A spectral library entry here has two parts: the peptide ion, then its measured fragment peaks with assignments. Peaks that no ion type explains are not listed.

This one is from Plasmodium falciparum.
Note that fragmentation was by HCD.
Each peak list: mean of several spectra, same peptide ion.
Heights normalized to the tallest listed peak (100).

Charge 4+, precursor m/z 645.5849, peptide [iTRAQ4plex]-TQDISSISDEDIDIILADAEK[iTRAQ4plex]
291.216 : 100% y1
489.245 : 100% b3
758.384 : 86% b6-H2O
491.297 : 85% y3
677.362 : 81% y5
606.325 : 76% y4
790.446 : 65% y6
602.330 : 64% b4
420.260 : 43% y2
671.351 : 39% b5-H2O
776.390 : 35% b6
447.138 : 32% int SDED
689.362 : 31% b5
903.530 : 30% y7
201.124 : 26% int IS
871.469 : 24% b7-H2O
229.120 : 24% int DI
402.249 : 21% y2-H2O
Conf.: 99%

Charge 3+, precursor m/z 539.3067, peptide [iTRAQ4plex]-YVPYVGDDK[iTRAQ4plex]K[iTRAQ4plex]
605.341 : 100% y8++
145.109 : 77% tag ion
291.215 : 63% y1
282.210 : 58% y2++
308.173 : 43% b1
563.413 : 35% y2
339.723 : 33% y3++
233.128 : 31% int PY-CO
136.076 : 31% immonium Y
261.123 : 27% int PY
475.282 : 23% y6++
850.489 : 21% y5
556.814 : 20% y7++
407.242 : 17% b2
654.875 : 13% y9++
678.440 : 12% y3
280.178 : 12% a1
425.748 : 11% y5++
949.557 : 11% y6
360.193 : 9% int VPY
397.238 : 9% y4++
647.268 : 8% int PYVGDD
667.359 : 6% b4
Conf.: 99%

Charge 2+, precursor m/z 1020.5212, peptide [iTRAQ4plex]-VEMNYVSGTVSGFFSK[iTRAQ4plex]
618.305 : 100% b4
291.215 : 60% y1
781.368 : 59% b5
378.248 : 58% y2
525.316 : 48% y3
816.439 : 44% y6
373.221 : 44% b2
145.109 : 39% tag ion
504.262 : 35% b3
1160.608 : 33% y10
729.406 : 29% y5
753.373 : 25% a5
244.178 : 21% b1
136.076 : 20% immonium Y
880.437 : 20% b6
672.386 : 18% y4
1073.577 : 16% y9
216.183 : 15% a1
1259.677 : 14% y11
915.508 : 13% y7
590.310 : 12% a4
476.267 : 11% a3
345.226 : 9% a2
1016.556 : 7% y8
1422.738 : 6% y12
1142.597 : 5% y10-H2O
201.124 : 5% int TV
967.469 : 5% b7
Conf.: 99%

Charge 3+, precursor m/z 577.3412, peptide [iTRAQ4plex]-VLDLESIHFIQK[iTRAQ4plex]
110.071 : 100% immonium H
291.215 : 75% y1
472.290 : 61% b3
532.359 : 61% y3
679.427 : 57% y4
402.247 : 46% y2-NH3
145.109 : 34% tag ion
783.437 : 30% b6-H2O
419.274 : 26% y2
714.417 : 26% b5
801.449 : 24% b6
585.374 : 22% b4
401.264 : 21% y2-H2O
285.135 : 17% int HF
408.747 : 16% y5++
896.523 : 16% b7-H2O
526.302 : 14% b8++
816.487 : 14% y5
257.140 : 11% int HF-CO
244.178 : 11% b1
216.183 : 8% a1
357.262 : 6% b2
201.124 : 6% int SI
229.118 : 5% int LD
599.834 : 5% b9++
629.869 : 5% y9++
251.150 : 5% int IH
398.220 : 4% int IHF
Conf.: 99%

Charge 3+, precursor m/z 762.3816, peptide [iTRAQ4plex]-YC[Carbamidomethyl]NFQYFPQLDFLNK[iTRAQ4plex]
136.076 : 100% immonium Y
857.373 : 80% b5
291.216 : 61% y1
226.119 : 51% int PQ
405.259 : 48% y2
582.248 : 43% b3
729.317 : 39% b4
1118.636 : 36% y8
665.414 : 35% y4
1020.439 : 34% b6
780.440 : 33% y5
893.525 : 30% y6
518.344 : 24% y3
454.231 : 20% int PQLD
145.108 : 20% tag ion
701.322 : 16% a4
559.822 : 12% y8++
829.378 : 12% a5
198.124 : 11% int PQ-CO
339.203 : 11% int PQL
468.206 : 11% b2
388.233 : 10% y2-NH3
992.443 : 10% a6
1167.509 : 9% b7
1004.556 : 9% y7-NH3
Conf.: 99%

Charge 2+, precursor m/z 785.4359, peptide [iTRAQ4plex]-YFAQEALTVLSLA
854.418 : 100% b6
1050.539 : 75% b8-H2O
783.380 : 68% b5
967.501 : 35% b7
201.124 : 35% int TV
173.129 : 32% int TV-CO
654.338 : 29% b4
1068.548 : 17% b8
197.129 : 15% int LT-H2O
203.139 : 14% y2
136.076 : 12% immonium Y
455.242 : 9% b2
1149.608 : 9% b9-H2O
215.139 : 5% int LT
Conf.: 99%